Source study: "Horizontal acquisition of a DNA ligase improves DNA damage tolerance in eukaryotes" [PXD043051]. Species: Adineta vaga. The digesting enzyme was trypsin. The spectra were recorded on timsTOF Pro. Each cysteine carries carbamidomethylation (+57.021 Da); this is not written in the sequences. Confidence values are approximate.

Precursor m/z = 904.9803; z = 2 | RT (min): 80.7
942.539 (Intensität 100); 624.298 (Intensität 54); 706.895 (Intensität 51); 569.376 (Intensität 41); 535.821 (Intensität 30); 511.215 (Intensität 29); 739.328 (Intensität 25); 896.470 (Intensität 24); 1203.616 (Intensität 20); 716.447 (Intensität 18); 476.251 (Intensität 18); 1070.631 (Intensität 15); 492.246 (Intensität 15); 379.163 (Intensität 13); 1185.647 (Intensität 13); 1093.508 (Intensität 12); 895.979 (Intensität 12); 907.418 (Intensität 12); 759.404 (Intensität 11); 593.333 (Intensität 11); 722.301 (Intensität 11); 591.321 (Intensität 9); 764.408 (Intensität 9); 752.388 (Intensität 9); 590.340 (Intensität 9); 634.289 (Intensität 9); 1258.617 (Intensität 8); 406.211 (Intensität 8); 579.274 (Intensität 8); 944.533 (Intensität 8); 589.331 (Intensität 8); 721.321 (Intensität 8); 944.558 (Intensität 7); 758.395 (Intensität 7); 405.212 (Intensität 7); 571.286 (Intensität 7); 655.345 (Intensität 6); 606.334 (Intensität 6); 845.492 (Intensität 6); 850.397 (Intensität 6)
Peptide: [-17.0265]-QGLDNLDKPEFPLAIR
Chance of being right: 0.99
Could also be: nothing close
Mods: cyclisation to pyroglutamate on the N-terminus
Formula: C82H129N21O25
Calculated mass: 1807.9468 Da
Intensity explained: 74%
Bond coverage: 9 of 15
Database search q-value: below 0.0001
Measured neutral mass: 1807.946 Da
Residues the ladder does not order: Q1-L3, P12-R16
Peaks accounted for:
b4-H2O 379.163
b5 511.215
y9++ 535.821
y5 569.376
y10++ 593.333
b6 624.298
internal PEFPLA 655.345
y12++ 706.895
y6 716.447
b7-H2O 721.321
b7-NH3 722.301
b7 739.328
b14-H2O++ 752.388
y13++ 764.408
y7 845.492
b8-NH3 850.397
precursor-H2O++ 895.979
precursor-NH3++ 896.470
y8 942.539
y9 1070.631
b10 1093.508
y10 1185.647